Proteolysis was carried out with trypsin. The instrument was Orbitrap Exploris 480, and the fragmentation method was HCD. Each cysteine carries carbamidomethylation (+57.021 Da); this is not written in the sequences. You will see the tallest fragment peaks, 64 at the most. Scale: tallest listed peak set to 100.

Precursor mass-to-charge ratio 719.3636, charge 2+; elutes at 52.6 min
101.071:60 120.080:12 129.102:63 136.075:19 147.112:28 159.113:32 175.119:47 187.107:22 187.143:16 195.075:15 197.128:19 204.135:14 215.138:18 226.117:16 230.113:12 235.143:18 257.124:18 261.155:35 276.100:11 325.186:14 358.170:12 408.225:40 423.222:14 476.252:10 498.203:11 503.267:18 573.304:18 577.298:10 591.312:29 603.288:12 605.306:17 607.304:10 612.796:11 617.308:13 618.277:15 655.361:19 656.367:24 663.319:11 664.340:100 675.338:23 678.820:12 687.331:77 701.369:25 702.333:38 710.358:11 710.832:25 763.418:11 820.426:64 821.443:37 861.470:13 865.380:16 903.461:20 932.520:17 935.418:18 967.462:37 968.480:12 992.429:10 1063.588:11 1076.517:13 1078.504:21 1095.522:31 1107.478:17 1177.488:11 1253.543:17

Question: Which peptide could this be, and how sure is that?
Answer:
  LTQQM[+15.9949]GVGAQFGGK | very high, 99%

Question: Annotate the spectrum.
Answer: imm. Q (101.07), imm. F (120.08), y1-H2O (129.10), y1 (147.11), y2-NH3 (187.11), a2 (187.14), b2-H2O (197.13), y2 (204.14), b2 (215.14), int GAQ (257.12), y3 (261.16), b3-H2O (325.19), int TQQ (358.17), y4 (408.23), y7 (664.34), precursor-H2O^2+ (710.36), y9 (820.43), y10-CH4SO (903.46), y10 (967.46), y11-NH3 (1078.50), y11 (1095.52)